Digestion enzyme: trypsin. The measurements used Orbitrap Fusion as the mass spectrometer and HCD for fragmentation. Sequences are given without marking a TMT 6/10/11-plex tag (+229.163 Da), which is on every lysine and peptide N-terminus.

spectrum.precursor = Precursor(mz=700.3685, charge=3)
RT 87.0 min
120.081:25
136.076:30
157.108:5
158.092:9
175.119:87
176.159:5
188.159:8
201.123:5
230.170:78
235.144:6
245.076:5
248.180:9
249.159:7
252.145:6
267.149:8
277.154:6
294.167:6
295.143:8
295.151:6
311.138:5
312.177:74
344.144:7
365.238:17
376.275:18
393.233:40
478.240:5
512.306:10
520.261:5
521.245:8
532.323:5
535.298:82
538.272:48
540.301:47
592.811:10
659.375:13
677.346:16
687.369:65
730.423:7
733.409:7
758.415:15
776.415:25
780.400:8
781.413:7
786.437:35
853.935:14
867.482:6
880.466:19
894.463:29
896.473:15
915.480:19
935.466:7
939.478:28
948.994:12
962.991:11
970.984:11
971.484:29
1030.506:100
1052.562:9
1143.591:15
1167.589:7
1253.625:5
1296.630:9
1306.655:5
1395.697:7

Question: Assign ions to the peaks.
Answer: 1030.51 = b(6); 175.12 = y(1); 535.30 = y(8)^2+; 230.17 = tag ion; 312.18 = y(2); 687.37 = b(3); 538.27 = y(4); 540.30 = b(2); 393.23 = b(1); 786.44 = b(4); 136.08 = immonium Y; 894.46 = b(12)^2+; 939.48 = y(7)-17; 120.08 = immonium F; 776.42 = y(6)-17; 915.48 = b(5); 365.24 = a(1); 677.35 = y(5)-17; 1143.59 = b(7); 853.94 = y(13)^2+; 659.38 = a(3); 962.99 = b(13)^2+; 592.81 = y(9)^2+; 512.31 = a(2); 158.09 = y(1)-17; 1296.63 = y(10)-17; 1052.56 = y(8)-17; 295.14 = internal FF; 780.40 = y(12)^2+; 267.15 = internal FF-28; 521.25 = y(4)-17; 1395.70 = y(11)-17; 344.14 = internal VED; 249.16 = internal IY-28; 781.41 = b(10)^2+; 1167.59 = y(9)-17; 295.15 = y(2)-17; 277.15 = internal IY; 294.17 = y(2)-18; 157.11 = y(1)-18; 245.08 = internal ED; 1306.66 = b(8); 532.32 = internal IYVR; 520.26 = y(4)-18

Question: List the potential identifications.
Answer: YFFVEDIYVRPEHR
Confidence: very high

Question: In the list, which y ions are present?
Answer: y1, y2, y4, y8, y9, y12 and y13.